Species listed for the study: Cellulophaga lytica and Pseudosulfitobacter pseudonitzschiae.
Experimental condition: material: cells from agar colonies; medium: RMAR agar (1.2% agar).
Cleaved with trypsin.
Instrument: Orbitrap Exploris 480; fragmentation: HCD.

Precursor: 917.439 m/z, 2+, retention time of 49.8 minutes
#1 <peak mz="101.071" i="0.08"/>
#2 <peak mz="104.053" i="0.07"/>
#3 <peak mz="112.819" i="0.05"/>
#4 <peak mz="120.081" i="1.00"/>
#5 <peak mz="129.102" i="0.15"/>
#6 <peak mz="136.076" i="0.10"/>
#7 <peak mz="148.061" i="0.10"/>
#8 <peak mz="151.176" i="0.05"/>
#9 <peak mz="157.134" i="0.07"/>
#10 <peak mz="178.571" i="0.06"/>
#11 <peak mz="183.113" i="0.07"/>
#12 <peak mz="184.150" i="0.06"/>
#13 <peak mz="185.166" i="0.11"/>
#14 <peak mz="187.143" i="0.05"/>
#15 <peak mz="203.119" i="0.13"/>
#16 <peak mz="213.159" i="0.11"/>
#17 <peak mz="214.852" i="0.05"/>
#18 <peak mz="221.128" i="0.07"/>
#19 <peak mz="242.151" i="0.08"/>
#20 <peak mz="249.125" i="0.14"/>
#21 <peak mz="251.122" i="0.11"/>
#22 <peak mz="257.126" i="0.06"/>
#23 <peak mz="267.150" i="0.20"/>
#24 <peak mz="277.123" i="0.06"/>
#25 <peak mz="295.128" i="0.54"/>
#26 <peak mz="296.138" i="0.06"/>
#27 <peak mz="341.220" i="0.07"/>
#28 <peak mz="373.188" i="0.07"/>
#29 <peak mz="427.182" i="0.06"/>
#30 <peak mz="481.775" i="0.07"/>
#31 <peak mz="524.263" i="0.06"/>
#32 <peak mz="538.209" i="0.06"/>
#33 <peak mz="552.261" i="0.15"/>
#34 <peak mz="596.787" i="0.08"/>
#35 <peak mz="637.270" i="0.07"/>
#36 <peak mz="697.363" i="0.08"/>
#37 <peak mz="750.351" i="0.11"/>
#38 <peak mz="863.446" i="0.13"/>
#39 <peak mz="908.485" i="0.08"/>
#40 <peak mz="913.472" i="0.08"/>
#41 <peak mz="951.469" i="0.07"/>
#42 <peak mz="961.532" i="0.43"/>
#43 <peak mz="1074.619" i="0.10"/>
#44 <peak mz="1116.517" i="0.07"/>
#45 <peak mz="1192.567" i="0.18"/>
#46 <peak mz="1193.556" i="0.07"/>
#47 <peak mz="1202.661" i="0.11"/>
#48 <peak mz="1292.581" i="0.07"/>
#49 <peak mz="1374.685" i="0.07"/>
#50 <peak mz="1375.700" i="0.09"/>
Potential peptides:
- IVGAMYDINSGAVTFFE [0.90]
Elemental formula: C84H124N18O26S; Cleavages seen: 7 of 16; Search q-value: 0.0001; Observed mass: 1832.863 Da; Order not shown by the fragments: I1-V2, G3-A4, M5-D7, N9-A12, V13-F15
Fragment annotation:
120.081  imm. F
295.128  y2
1192.567  b12
249.125  TF internal
863.446  b8
750.351  b7
213.159  b2
185.166  a2
136.076  imm. Y
148.061  y1
1375.700  b14-18 isotope
341.220  b4
221.128  TF-28 internal
1374.685  b14-18
104.053  imm. M
277.123  y2-18